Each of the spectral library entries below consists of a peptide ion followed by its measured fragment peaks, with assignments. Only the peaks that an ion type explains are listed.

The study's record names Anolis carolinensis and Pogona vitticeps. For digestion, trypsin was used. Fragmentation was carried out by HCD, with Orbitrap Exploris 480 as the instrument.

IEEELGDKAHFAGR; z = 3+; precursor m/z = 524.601
175.120	11	y1
215.140	98	a2
231.098	16	internal EE-CO
232.142	10	y2
241.082	16	internal EE-H2O
243.135	70	b2
259.094	32	internal EE
294.158	7	y5 2+
303.180	19	y3
370.126	9	internal EEE-H2O
372.180	14	b3
388.136	12	internal EEE
393.726	32	y7 2+
450.248	37	y4
451.240	15	y8 2+
479.749	60	y9 2+
536.291	65	y10 2+
587.307	54	y5
591.806	23	y11-H2O 2+
600.810	31	y11 2+
656.328	46	y12-H2O 2+
658.345	52	y6
665.333	100	y12 2+
720.850	37	y13-H2O 2+
729.854	77	y13 2+
786.441	24	y7
901.464	10	y8
958.488	43	y9
1071.577	11	y10
Estimated confidence: almost certain

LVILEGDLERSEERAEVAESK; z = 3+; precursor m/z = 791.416
129.103	14	y1-H2O
130.086	6	y1-NH3
147.113	12	y1
185.166	72	a2
213.161	66	b2
216.134	7	y2-H2O
234.146	34	y2
326.245	18	b3
509.763	11	y9 2+
695.844	6	y12 2+
720.701	29	y19 3+
753.720	8	y20 3+
816.918	15	y14 2+
902.943	34	y16 2+
958.460	10	y17-H2O 2+
967.459	45	y17 2+
1005.523	7	b18 2+
1015.000	11	y18-H2O 2+
1024.008	70	y18 2+
1070.060	43	b19 2+
1080.554	100	y19 2+
1113.581	10	b20 2+
1130.089	19	y20 2+
Estimated confidence: almost certain